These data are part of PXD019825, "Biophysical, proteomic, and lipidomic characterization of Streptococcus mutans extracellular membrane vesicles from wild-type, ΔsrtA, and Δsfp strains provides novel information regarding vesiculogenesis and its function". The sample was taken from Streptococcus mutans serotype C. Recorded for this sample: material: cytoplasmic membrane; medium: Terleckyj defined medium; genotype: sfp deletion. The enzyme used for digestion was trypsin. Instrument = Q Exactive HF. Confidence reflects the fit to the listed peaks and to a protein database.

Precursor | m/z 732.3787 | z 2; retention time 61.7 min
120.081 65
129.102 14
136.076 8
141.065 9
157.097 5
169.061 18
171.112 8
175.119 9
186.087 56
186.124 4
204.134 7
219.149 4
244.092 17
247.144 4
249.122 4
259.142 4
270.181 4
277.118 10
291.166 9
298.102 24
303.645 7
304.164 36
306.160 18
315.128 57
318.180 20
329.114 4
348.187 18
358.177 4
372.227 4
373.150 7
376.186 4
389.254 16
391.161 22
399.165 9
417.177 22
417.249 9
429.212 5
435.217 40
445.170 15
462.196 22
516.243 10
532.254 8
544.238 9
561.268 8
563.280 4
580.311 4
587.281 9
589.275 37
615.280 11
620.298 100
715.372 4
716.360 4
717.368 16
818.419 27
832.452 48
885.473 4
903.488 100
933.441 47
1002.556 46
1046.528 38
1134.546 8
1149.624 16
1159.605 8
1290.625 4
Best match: ANEFVAVLGQSGSGK
Reliability: confident, 99%
PTMs: none; Calculated mass: 1462.7416 Da; Precursor mass error: +0.8 ppm; Intensity explained: 68%; Bonds covered: 11 of 14; Observed mass: 1462.743 Da; Residues the ladder does not order: A1-N2, V7-L8, G14-K15
Annotation:
120.081 65 immonium F
129.102 14 y1-H2O
136.076 8 ?
141.065 9 ?
157.097 5 ?
169.061 18 b2-NH3
171.112 8 internal-VA
175.119 9 ?
186.087 56 b2
186.124 4 y2-H2O
204.134 7 y2
219.149 4 internal-FV-CO
244.092 17 internal-NE
247.144 4 internal-FV
249.122 4 internal-EF-CO
259.142 4 ?
270.181 4 internal-VAV
277.118 10 internal-EF
291.166 9 y3
298.102 24 b3-NH3
303.645 7 ?
304.164 36 ?
306.160 18 ?
315.128 57 b3
318.180 20 internal-FVA
329.114 4 ?
348.187 18 y4
358.177 4 internal-EFV-H2O
372.227 4 ?
373.150 7 internal-NEF-H2O
376.186 4 internal-EFV
389.254 16 ?
391.161 22 internal-NEF
399.165 9 ?
417.177 22 ?
417.249 9 ?
429.212 5 ?
435.217 40 y5
445.170 15 b4-NH3
462.196 22 b4
516.243 10 ?
532.254 8 ?
544.238 9 b5-NH3
561.268 8 b5
563.280 4 y6
580.311 4 ?
587.281 9 ?
589.275 37 ?
615.280 11 b6-NH3
620.298 100 y7
715.372 4 y8-H2O
716.360 4 y8-NH3
717.368 16 ?
818.419 27 ?
832.452 48 y9
885.473 4 y10-H2O
903.488 100 y10
933.441 47 ?
1002.556 46 y11
1046.528 38 ?
1134.546 8 ?
1149.624 16 y12
1159.605 8 ?
1290.625 4 ?
Probable second peptide in the scan: VGFLLDTKGPEMR, 2+, precursor 731.89. Ions: 157.097 -> b2; 175.119 -> y1; 304.164 -> b3; 306.160 -> y2; 417.249 -> b4; 532.254 -> y4; 589.275 -> y5; 717.368 -> y6; 818.419 -> y7; 933.441 -> y8; 1046.528 -> y9; 1159.605 -> y10